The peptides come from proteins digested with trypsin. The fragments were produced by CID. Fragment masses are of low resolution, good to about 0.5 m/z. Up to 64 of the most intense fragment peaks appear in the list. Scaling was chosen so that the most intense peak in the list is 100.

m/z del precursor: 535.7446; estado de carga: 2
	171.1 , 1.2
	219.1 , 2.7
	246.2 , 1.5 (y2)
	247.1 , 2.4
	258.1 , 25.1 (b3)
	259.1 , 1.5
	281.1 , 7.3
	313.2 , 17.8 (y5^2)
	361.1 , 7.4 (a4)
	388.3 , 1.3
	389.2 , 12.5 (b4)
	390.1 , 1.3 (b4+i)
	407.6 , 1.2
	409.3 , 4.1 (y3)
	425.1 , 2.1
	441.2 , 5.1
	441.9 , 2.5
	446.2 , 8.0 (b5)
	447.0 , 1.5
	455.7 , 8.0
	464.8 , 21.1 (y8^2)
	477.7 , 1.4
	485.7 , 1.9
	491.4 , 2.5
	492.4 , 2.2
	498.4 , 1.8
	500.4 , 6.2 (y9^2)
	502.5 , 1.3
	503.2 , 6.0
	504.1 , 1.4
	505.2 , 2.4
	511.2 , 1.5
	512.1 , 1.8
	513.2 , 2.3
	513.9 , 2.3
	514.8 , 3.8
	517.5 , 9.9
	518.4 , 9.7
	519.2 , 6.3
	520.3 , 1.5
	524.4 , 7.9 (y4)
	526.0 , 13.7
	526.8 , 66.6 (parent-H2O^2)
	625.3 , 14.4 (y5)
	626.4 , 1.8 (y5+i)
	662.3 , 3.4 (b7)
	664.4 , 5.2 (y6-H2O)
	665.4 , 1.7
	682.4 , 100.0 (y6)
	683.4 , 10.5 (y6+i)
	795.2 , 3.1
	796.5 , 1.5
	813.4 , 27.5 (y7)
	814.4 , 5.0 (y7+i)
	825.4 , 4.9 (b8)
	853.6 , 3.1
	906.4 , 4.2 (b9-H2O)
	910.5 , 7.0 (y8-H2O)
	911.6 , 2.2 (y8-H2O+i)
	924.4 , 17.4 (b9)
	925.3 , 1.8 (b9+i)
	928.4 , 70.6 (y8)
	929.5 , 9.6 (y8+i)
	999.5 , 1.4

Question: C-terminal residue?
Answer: Lysine [K].

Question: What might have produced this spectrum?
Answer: {"AADMGTDYVK": 0.99}

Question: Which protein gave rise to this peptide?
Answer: GDSL-like Lipase/Acylhydrolase (SAMN02745229_02751, A0A1M5ZVW0, Butyrivibrio fibrisolvens), residues 162 to 171.